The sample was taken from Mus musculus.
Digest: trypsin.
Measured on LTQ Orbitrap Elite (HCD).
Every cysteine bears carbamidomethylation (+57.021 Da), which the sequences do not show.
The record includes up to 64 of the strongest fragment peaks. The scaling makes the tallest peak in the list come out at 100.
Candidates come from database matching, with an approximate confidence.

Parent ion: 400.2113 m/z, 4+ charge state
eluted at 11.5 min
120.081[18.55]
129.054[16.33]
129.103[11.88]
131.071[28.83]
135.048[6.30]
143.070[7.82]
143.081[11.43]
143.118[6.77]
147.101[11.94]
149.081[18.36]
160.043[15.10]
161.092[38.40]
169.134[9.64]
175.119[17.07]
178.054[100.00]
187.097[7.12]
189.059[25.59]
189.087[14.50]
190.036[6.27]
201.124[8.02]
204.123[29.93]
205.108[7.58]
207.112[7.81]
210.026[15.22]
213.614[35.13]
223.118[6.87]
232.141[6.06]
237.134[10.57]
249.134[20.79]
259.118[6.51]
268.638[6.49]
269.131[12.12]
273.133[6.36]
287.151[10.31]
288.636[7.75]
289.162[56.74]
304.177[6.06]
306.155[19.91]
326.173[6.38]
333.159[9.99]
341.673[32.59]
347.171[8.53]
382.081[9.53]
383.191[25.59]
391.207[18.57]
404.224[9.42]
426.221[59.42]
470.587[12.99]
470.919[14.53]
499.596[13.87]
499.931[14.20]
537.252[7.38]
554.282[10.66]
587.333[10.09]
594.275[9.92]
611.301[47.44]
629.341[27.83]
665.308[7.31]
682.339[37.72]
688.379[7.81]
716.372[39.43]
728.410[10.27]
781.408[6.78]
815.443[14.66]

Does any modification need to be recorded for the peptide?
The answer is no.

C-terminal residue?
It is arginine (R).

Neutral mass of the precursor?
Take the m/z, subtract 1.00728, multiply what remains by 4, and you get 1596.816 Da.

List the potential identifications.
* TSFRPVEVAGQHGGR (99%)

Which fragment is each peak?
Imm-F = 120.081, a2 = 161.092, y1 = 175.119, b2 = 189.087, y4++ = 213.614, y2 = 232.141, y5-NH3++ = 269.131, y3 = 289.162, internal-FR = 304.177, y6++ = 306.155, internal-PVE = 326.173, y7-NH3++ = 333.159, y7++ = 341.673, y8++ = 391.207, y4 = 426.221, y13+++ = 470.587, y13+++ isotope = 470.919, y14+++ = 499.596, y14+++ isotope = 499.931, y5-NH3 = 537.252, y5 = 554.282, y6-NH3 = 594.275, y6 = 611.301, y7-NH3 = 665.308, y7 = 682.339, b6 = 688.379, y8 = 781.408

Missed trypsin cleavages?
None were missed.

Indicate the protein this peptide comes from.
Protein CASC3 (Casc3, Q8K3W3), residues 321 to 335.

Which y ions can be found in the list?
y1, y2, y3, y4, y5, y6, y7, y8, y13 and y14.